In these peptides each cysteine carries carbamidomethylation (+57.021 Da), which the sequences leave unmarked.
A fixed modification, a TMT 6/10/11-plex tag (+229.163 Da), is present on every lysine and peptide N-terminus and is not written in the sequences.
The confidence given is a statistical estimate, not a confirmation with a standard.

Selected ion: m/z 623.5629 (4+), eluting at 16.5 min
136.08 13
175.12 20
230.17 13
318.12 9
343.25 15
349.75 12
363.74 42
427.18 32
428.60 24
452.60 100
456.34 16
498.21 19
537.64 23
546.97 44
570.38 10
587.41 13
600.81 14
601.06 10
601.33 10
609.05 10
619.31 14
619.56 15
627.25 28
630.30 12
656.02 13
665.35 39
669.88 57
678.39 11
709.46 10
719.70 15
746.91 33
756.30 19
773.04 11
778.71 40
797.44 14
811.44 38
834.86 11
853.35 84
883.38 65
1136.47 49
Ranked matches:
1. ILNRPGGFRDPGEPEEYCR	confident, 99%
Modifications: only the fixed ones
Molecular formula: C105[13C]4H168N31[15N]O33S
Theoretical neutral mass: 2490.2277 Da
Share of listed intensity explained: 82%
Cleavages seen: 12 of 18
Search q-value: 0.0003
Protein match: Calmodulin (CTHT_0036700, G0S7L0)
Species: Chaetomium thermophilum
Neutral mass: 2490.222 Da
Order not fixed by the main ion series: G6-D10, P11-E13
Peak annotations: {"b10+++": 452.60, "y6": 853.35, "y15++": 883.38, "b10-NH3++": 669.88, "y9": 1136.47, "b13+++": 546.97, "b4++": 363.74, "b16+++": 665.35, "b13-NH3++": 811.44, "b12-NH3++": 746.91, "y6++": 427.18, "y4": 627.25, "y1": 175.12, "y3": 498.21, "y5": 756.30, "b2": 456.34, "b17+++": 719.70, "b1": 343.25, "parent-NH3++++ isotope": 619.56, "parent-NH3++++": 619.31, "whole tag": 230.17, "Imm-Y": 136.08, "internal-PGGFRD": 630.30, "b10++": 678.39, "y14++": 834.86, "b18+++": 773.04, "b4-NH3": 709.46, "b3": 570.38, "y2-NH3": 318.12}

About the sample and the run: The specimen is from Thermochaetoides thermophila. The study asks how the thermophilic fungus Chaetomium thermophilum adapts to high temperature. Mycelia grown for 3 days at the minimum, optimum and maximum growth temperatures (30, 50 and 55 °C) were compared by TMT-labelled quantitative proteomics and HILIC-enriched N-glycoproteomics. Conditions of this sample: strain: CGMCC 3.17990; material: mycelium; medium: CCM medium; time: 3 days growth; temperature: 30, 50 and 55 °C mixed in one TMT set; fraction: 17. Digestion enzyme: trypsin. Fragment spectra were generated by HCD and measured on Q Exactive Plus.